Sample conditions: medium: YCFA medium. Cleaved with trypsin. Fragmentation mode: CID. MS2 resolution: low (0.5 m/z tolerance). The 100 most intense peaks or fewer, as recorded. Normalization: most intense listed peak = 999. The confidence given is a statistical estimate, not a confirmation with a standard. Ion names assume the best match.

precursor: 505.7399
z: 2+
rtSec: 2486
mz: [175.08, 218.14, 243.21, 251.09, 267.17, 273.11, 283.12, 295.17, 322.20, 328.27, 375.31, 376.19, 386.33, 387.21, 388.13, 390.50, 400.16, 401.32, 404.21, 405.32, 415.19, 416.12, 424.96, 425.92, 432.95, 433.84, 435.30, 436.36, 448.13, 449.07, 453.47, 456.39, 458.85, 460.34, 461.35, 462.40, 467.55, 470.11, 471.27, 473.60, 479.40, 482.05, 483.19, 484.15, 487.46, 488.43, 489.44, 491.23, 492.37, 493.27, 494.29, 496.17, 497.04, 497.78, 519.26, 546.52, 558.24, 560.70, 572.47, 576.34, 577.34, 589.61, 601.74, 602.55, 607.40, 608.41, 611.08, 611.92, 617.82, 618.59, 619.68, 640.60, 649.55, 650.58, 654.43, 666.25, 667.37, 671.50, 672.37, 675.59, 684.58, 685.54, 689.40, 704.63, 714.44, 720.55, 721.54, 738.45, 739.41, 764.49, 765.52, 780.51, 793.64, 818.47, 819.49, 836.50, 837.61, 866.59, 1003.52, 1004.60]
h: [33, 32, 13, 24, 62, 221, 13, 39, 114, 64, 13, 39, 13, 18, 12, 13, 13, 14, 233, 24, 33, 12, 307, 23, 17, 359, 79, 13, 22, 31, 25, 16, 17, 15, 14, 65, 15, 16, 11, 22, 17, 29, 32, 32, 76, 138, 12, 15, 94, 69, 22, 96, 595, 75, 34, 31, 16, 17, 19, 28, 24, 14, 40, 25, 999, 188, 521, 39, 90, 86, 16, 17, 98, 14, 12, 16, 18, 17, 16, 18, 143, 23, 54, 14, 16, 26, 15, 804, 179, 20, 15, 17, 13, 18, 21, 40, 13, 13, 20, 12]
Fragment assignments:
175.08  y(1)
273.11  b(3)
322.20  y(2)
376.19  a(4)
404.21  b(4)
405.32  b(4) iso1
433.84  y(7)²⁺
435.30  y(3)
436.36  y(3) iso1
462.40  y(8)²⁺
492.37  y(4)
497.04  precursor-H2O²⁺
519.26  b(5)
576.34  b(6)
607.40  y(5)
608.41  y(5) iso1
689.40  b(7)
738.45  y(6)
739.41  y(6) iso1
836.50  b(8)
837.61  b(8) iso1
Potential peptides: {"SGQMN[Deamidated]GLFR": "secure"}
PTMs: deamidation on N5
Elemental formula: C42H67N13O14S
Error: +0.1 ppm
Backbone bonds with an ion: 8 of 8
Protein match: Threonine--tRNA ligase (thrS, A0A1M6AUL9)
Order not shown by the fragments: none